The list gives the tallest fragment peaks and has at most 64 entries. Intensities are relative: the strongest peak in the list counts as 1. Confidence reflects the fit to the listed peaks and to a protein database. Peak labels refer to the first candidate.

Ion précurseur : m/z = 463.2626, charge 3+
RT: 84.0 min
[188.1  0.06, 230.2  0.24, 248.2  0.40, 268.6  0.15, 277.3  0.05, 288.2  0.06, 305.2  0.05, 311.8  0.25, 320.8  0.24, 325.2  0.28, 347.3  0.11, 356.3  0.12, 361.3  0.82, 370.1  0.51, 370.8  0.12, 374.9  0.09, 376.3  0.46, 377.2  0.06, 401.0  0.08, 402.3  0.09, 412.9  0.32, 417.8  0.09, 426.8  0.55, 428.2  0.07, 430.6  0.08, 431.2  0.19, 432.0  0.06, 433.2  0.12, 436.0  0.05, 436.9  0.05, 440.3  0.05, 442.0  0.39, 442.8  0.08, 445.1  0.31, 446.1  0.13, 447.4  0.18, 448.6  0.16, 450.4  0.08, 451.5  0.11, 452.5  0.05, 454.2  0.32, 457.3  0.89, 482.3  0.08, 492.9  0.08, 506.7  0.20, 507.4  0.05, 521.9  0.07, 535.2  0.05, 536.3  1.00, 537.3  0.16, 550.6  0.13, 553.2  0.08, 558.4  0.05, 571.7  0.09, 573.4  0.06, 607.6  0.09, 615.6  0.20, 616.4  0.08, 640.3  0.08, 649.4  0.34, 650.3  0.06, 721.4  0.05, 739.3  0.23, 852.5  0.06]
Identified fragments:
376.3,y1 +K[TMT6plex]
536.3,y2 +C[Carbamidomethyl]
649.4,y3 +I
325.2,y3^2+
374.9,y4^2+ +V
482.3,b2 +[TMT6plex]-DH
553.2,b3 +A
277.3,b3^2+
640.3,b4 +S
320.8,b4^2+
739.3,b5 +V
370.1,b5^2+
852.5,b6 +I
426.8,b6^2+
506.7,b7^2+ +C[Carbamidomethyl]
535.2,b3-H2O
311.8,b4-H2O^2+
721.4,b5-H2O
361.3,b5-H2O^2+
454.2,a2 or y6^2+
457.3,p-H2O^3+
377.2,y1 M+1
537.3,y2 M+1
650.3,y3 M+1
ID: [TMT6plex]-DHASVIC[Carbamidomethyl]K[TMT6plex]
Confidence: 0.99
Modifications: a TMT 6/10/11-plex tag on the N-terminus, carbamidomethylation on C7 and a TMT 6/10/11-plex tag on K8; Elemental formula: C54[13C]8H104N14[15N]2O17S; Share of listed intensity explained: 58%; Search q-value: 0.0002; Protein: Scavenger receptor cysteine-rich type 1 protein M130 (Cd163, A0A0G2JVY2); Location: 190-197; Taxon: Rattus norvegicus; Neutral mass: 1386.766 Da; Order not fixed by the main ion series: D1-H2

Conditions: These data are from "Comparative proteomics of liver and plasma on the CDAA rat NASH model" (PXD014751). The sample originates from Rattus norvegicus. Recorded for this sample: strain: Han Wistar (RjHan:WI); time: 12 weeks on diet; diet: CDAA and CSAA animals mixed in one TMT plex. The sample was digested using trypsin. Run on Orbitrap Fusion Lumos, fragmented with CID. Expect fragment mass errors of up to 0.5 m/z.